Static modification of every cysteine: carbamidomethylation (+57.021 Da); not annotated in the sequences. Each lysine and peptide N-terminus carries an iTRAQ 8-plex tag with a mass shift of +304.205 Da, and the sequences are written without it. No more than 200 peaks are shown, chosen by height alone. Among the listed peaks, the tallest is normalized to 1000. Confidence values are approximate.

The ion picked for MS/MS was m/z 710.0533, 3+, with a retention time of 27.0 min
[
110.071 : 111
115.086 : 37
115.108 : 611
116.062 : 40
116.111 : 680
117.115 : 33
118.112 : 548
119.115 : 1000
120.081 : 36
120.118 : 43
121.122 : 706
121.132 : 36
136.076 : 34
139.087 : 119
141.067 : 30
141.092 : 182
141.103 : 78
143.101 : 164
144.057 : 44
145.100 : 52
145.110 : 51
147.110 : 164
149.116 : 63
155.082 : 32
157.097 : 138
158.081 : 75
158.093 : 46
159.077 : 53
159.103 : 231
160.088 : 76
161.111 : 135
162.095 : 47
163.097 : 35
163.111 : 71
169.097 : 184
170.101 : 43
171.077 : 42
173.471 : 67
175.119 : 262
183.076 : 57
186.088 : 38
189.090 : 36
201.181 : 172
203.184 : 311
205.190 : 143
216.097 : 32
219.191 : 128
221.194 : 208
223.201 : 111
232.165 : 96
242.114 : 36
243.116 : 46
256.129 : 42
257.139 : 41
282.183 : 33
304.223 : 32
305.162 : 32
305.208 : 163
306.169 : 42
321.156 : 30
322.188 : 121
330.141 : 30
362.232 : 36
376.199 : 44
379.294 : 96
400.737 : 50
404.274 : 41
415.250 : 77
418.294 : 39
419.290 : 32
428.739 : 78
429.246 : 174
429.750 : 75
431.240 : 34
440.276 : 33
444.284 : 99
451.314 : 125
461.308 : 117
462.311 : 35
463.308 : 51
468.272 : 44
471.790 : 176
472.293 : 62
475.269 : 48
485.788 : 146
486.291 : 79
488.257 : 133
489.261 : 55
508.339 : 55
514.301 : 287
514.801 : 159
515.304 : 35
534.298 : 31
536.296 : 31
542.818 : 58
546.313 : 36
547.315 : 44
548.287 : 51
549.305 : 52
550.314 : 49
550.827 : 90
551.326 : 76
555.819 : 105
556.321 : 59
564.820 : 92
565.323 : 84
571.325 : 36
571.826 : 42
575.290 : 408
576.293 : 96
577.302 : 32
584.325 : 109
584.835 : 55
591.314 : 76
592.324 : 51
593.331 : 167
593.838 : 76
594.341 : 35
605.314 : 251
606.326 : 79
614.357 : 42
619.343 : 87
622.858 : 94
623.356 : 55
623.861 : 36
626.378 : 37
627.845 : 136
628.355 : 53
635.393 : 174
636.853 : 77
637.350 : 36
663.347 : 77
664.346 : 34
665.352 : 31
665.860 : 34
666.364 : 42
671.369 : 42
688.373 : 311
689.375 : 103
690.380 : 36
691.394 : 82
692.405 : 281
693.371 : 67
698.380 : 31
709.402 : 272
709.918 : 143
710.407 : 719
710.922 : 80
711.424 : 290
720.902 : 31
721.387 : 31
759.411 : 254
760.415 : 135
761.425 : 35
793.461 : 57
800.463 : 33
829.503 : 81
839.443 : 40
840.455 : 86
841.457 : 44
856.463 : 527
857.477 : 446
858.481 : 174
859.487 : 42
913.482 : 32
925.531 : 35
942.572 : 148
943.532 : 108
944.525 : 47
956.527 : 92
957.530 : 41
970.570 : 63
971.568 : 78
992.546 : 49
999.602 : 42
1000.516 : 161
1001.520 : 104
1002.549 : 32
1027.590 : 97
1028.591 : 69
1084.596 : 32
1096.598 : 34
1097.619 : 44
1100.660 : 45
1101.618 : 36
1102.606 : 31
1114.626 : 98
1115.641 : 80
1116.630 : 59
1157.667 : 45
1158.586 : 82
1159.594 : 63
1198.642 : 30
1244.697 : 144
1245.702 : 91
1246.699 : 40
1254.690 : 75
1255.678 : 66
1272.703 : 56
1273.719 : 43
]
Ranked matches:
#1 RPAGGGGLGTGSPALSGGQAR: 0.99
Modifications: only the fixed ones
Monoisotopic mass: 2127.1452 Da
Precursor mass error: -3.3 ppm
Backbone bonds with an ion: 15 of 20
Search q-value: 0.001
Neutral mass: 2127.138 Da
Residues the ladder does not order: P2-G5, G18-A20
Peak identities: 119.115 [reporter ion], 121.122 [reporter ion], 116.111 [reporter ion], 115.108 [reporter ion], 118.112 [reporter ion], 856.463 [y9], 857.477 [b7], 575.290 [y6], 688.373 [y7], 514.301 [b9^2+], 175.119 [y1], 759.411 [y8], 858.481 [b7 isotope], 429.246 [b7^2+], 593.331 [b11^2+], 1000.516 [y11], 514.801 [b9^2+ isotope], 942.572 [a8], 485.788 [b8^2+], 1244.697 [a12], 627.845 [b12-H2O^2+], 760.415 [y8 isotope], 488.257 [y5], 461.308 [b1], 584.325 [b11-H2O^2+], 555.819 [b10-H2O^2+], 1001.520 [y11 isotope], 689.375 [y7 isotope], 1027.590 [b9], 576.293 [y6 isotope], 564.820 [b10^2+], 1245.702 [a12 isotope], 840.455 [b7-NH3], 565.323 [b10^2+ isotope], 1158.586 [y13], 486.291 [b8^2+ isotope], 428.739 [y9^2+], 636.853 [b12^2+], 593.838 [b11^2+ isotope], 429.750 [b7^2+ isotope], 1254.690 [b12-H2O], 1028.591 [b9 isotope], 693.371 [y16^2+], 1159.594 [y13 isotope], 970.570 [b8], 556.321 [b10-H2O^2+ isotope], 1272.703 [b12], 489.261 [y5 isotope], 400.737 [b6^2+], 158.093 [y1-NH3], 841.457 [b7-NH3 isotope], 120.118 [reporter ion], 256.129 [internal-SPA], 999.602 [a9], 859.487 [b7 2nd isotope], 1246.699 [a12 2nd isotope], 839.443 [y9-NH3], 186.088 [internal-AGG], 637.350 [b12^2+ isotope], 690.380 [y7 2nd isotope], 242.114 [internal-GSP], 761.425 [y8 2nd isotope], 594.341 [b11^2+ 2nd isotope], 462.311 [b1 isotope], 515.304 [b9^2+ 2nd isotope], 431.240 [y4], 800.463 [b6], 282.183 [internal-PAL], 117.115 [reporter ion], 216.097 [internal-GTG], 720.902 [b14^2+], 330.141 [internal-SGGQ]

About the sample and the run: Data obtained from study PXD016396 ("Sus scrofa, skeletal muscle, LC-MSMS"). Taxon: Sus scrofa domesticus. Sample conditions: run type: fraction series; strain: Duroc x Landrace x Large White crossbred; material: longissimus dorsi skeletal muscle; multiplexed diets: control (1.31% lysine), lysine deficiency (0.83% lysine), lysine rescue, pooled reference; fraction: 12. Digestion protease: trypsin. Instrument: Orbitrap Fusion, HCD.